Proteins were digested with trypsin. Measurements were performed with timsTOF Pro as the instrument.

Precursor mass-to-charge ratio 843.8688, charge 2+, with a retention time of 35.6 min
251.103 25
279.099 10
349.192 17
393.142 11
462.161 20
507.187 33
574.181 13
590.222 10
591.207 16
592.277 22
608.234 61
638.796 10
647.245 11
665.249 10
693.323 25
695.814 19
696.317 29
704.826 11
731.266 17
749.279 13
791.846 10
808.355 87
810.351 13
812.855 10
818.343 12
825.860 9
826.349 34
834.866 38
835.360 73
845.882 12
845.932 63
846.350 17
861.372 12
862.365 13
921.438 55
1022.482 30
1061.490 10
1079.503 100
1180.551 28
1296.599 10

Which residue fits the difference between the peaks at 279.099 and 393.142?
The gap equals 114.043 and corresponds to asparagine (N), which has a residue mass of 114.043.

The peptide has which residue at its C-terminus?
Lysine, symbol K.

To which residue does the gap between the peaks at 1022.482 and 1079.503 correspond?
It works out to 57.021, which fits glycine (G) (residue mass 57.021).

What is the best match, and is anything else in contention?
DYNNTGTIDTNEMAK [0.99]

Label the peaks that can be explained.
349.192,y3
592.277,y5
693.323,y6
808.355,y7
921.438,y8
1022.482,y9
1079.503,y10
1180.551,y11
704.826,y13²⁺
279.099,b2
393.142,b3
507.187,b4
608.234,b5
665.249,b6
1061.490,y10-H2O
638.796,y12-H2O²⁺
695.814,y13-H2O²⁺
696.317,y13-NH3²⁺
590.222,b5-H2O
591.207,b5-NH3
647.245,b6-H2O
749.279,b7-NH3
861.372,b8-H2O
862.365,b8-NH3
251.103,a2
834.866,prec-H2O²⁺
835.360,prec-NH3²⁺

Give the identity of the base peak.
m/z 1079.503, ion y10, the last 10 residues (GTIDTNEMAK), charge 1+.

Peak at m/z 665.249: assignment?
The identity of the m/z 665.249 peak is b6: the first 6 residues (DYNNTG), charge 1+.

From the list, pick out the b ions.
b2, b3, b4, b5 and b6.